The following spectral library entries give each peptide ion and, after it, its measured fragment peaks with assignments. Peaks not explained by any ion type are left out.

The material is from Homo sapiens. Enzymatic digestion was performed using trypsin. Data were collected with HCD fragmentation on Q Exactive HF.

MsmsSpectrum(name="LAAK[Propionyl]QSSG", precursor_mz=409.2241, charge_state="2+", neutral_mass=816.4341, peakList={60.045: (0.68, "immonium S"), 76.040: (0.11, "y1"), 84.045: (0.20, "immonium Q-NH3"), 86.097: (1.00, "immonium L/I"), 101.071: (0.14, "immonium Q"), 145.061: (0.09, "y2-H2O"), 147.077: (0.08, "int(SS-CO)"), 157.062: (0.11, "int(SS-H2O)"), 157.134: (0.50, "a2"), 163.072: (0.48, "y2"), 175.072: (0.16, "int(SS)"), 185.129: (0.38, "b2"), 256.166: (0.43, "b3"), 284.677: (0.07, "b5^2+"), 313.186: (0.21, "int(K[Propionyl]Q)"), 319.187: (0.11, "b6-H2O^2+"), 327.203: (0.20, "int(AAK[Propionyl])"), 384.226: (0.17, "int(AK[Propionyl]Q)"), 440.289: (0.19, "b4"), 455.261: (0.06, "int(AAK[Propionyl]Q)"), 568.347: (0.08, "b5")})
Chance of being right: 0.90

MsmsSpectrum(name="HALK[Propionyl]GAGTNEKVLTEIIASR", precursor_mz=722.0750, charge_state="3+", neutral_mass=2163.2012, peakList={175.119: (0.55, "y1"), 181.108: (0.26, "a2"), 209.104: (0.69, "b2"), 304.177: (0.20, "b3-H2O"), 506.308: (0.27, "b4"), 559.354: (0.24, "y5"), 631.847: (0.28, "b12^2+"), 634.368: (0.18, "b6"), 688.397: (0.34, "y6"), 716.072: (0.17, "p-H2O^3+"), 716.405: (0.26, "p-NH3^3+"), 789.447: (0.73, "y7"), 792.429: (0.20, "b8"), 829.952: (0.22, "y16^2+"), 902.532: (1.00, "y8"), 906.475: (0.19, "b9"), 922.008: (0.21, "y17^2+"), 978.551: (0.32, "y18^2+"), 995.565: (0.18, "b19^2+"), 1001.606: (0.76, "y9"), 1014.072: (0.21, "y19^2+"), 1129.676: (0.23, "y10")})
Chance of being right: 0.90

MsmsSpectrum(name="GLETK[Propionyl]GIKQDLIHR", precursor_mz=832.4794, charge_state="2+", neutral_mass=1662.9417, peakList={143.118: (0.26, "a2"), 171.113: (0.24, "b2"), 175.120: (0.51, "y1"), 286.177: (0.09, "int(TK[Propionyl])"), 300.156: (0.12, "b3"), 312.179: (0.32, "y2"), 355.235: (0.07, "int(K[Propionyl]GI)"), 383.192: (0.07, "b4-H2O"), 401.206: (0.08, "b4"), 425.262: (0.13, "y3"), 538.348: (0.49, "y4"), 567.313: (0.10, "b5-H2O"), 624.337: (0.09, "b6-H2O"), 632.381: (0.26, "y10^2+"), 642.351: (0.09, "b6"), 653.376: (0.19, "y5"), 682.906: (0.48, "y11^2+"), 737.424: (0.07, "b7-H2O"), 738.425: (0.12, "y12-H2O^2+"), 747.427: (0.25, "y12^2+"), 755.428: (0.09, "b7"), 781.434: (0.40, "y6"), 823.481: (0.25, "p-H2O^2+"), 823.974: (0.38, "p-NH3^2+"), 909.529: (0.74, "y7"), 1022.611: (0.18, "y8"), 1079.634: (1.00, "y9"), 1126.609: (0.16, "b10"), 1263.765: (0.24, "y10"), 1364.808: (0.15, "y11"), 1489.849: (0.12, "b13")})
Chance of being right: 0.90

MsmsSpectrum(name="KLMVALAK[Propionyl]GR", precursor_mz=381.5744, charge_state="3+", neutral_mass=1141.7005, peakList={84.082: (0.56, "immonium K-NH3"), 86.097: (0.80, "immonium L/I"), 175.120: (0.16, "y1"), 208.635: (0.05, "y3^2+"), 232.141: (0.26, "y2"), 244.154: (0.08, "y4^2+"), 256.166: (0.07, "int(AK[Propionyl])"), 300.697: (0.04, "y5^2+"), 302.154: (0.04, "int(MVA)"), 355.218: (0.05, "b3-H2O"), 373.228: (0.08, "b3"), 399.238: (0.04, "y3-NH3"), 415.239: (0.04, "int(LMVA)"), 416.263: (0.53, "y3"), 472.297: (0.19, "b4"), 487.300: (1.00, "y4"), 515.340: (0.12, "a5"), 543.334: (0.38, "b5"), 600.385: (0.28, "y5"), 656.417: (0.08, "b6"), 671.423: (0.06, "y6")})
Chance of being right: 0.90